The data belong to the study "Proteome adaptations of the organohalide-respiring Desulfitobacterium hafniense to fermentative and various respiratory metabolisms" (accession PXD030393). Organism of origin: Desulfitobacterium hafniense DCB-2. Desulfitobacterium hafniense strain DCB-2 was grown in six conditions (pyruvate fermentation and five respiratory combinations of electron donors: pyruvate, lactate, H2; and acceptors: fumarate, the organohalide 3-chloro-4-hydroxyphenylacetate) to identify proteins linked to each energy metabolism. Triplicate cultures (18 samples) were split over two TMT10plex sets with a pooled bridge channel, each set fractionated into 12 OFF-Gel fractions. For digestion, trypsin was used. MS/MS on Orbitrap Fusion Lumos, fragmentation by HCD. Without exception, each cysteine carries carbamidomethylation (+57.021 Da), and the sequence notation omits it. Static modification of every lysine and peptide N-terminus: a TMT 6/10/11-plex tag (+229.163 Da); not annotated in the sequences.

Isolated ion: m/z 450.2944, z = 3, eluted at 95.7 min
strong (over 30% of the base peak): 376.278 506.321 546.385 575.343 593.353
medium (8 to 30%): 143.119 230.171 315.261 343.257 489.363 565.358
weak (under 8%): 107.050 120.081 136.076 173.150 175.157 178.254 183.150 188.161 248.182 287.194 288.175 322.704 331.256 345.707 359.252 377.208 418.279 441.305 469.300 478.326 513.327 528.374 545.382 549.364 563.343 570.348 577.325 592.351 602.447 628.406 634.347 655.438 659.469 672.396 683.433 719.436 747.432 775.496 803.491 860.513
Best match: LYSPIGLK (0.99)
Modifications: only the fixed ones
Calculated monoisotopic mass: 1347.8532 Da
Intensity explained: 85%
Source protein: Xanthine dehydrogenase (Dhaf_3138, B8G0A0)
Measured neutral mass: 1347.861 Da
Fragment ions:
m/z 376.28: y1 +K
m/z 489.36: y2 +L
m/z 546.39: y3 +G
m/z 659.47: y4 +I
m/z 343.26: b1 +L
m/z 506.32: b2 +Y
m/z 593.35: b3 +S
m/z 803.49: b5 +PI
m/z 860.51: b6 +G
m/z 359.25: y1-NH3
m/z 528.37: y3-H2O
m/z 575.34: b3-H2O
m/z 672.40: b4-H2O
m/z 315.26: a1
m/z 478.33: a2
m/z 565.36: a3
m/z 775.50: a5
m/z 136.08: imm. Y
m/z 230.17: cleaved tag